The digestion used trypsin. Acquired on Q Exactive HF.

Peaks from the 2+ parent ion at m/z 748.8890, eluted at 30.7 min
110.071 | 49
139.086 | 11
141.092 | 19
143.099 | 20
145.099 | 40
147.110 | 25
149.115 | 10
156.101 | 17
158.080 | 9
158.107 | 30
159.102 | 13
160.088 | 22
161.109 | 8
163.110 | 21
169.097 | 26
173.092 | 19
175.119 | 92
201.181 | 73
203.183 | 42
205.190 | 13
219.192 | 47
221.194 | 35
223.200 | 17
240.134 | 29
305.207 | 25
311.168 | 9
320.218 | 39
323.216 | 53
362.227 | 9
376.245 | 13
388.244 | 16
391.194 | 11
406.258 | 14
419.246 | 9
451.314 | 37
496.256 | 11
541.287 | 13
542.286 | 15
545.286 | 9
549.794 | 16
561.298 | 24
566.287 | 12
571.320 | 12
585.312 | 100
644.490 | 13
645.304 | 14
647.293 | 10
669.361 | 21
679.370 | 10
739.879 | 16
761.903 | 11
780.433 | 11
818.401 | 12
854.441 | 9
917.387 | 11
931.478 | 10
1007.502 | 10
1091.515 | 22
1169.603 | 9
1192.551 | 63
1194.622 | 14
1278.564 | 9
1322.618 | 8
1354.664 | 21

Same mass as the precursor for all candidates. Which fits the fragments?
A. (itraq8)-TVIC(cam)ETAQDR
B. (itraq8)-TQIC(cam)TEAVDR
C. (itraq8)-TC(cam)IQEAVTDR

(itraq8)-TC(cam)IQEAVTDR, listed as C.

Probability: 99%
Interpreted peaks:
  175.119 y1
  561.298 y5
  1091.515 y9
  739.879 precursor-18^2
  406.258 b1
  818.401 y7
  566.287 b2
  391.194 y3
  679.370 b3
  1007.502 b6
  931.478 y8